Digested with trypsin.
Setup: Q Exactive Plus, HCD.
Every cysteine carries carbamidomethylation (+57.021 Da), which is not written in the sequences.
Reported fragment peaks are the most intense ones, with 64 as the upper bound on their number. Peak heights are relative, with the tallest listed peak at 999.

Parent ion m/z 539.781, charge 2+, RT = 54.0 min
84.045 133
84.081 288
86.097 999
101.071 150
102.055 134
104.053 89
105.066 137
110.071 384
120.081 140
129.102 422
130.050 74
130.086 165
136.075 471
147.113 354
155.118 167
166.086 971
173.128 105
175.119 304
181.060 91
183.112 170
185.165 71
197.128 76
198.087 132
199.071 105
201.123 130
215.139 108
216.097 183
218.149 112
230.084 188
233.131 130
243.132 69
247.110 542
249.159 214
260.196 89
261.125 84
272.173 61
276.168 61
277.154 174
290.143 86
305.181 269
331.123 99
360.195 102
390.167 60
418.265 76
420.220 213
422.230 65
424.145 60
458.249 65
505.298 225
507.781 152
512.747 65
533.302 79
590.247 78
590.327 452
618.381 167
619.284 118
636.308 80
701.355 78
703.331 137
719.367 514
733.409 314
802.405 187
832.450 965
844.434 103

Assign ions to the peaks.
175.119 -> y1 | 420.220 -> y4 | 533.302 -> y5 | 590.327 -> y6 | 719.367 -> y7 | 832.450 -> y8 | 247.110 -> b2 | 360.195 -> b3 | 701.355 -> y7-H2O | 183.112 -> b2-CH4SO | 507.781 -> precursor-CH4SO 2+ | 390.167 -> internal M(ox)LE | 84.045 -> E-H2O immonium | 86.097 -> L/I immonium | 102.055 -> E immonium | 104.053 -> M immonium

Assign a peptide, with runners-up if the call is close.
- VM(ox)LEGISASR (confidence 0.99)

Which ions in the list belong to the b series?
b2 and b3.

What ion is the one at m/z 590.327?
What appears at m/z 590.327 is y6, namely the last 6 residues (GISASR), charge 1+.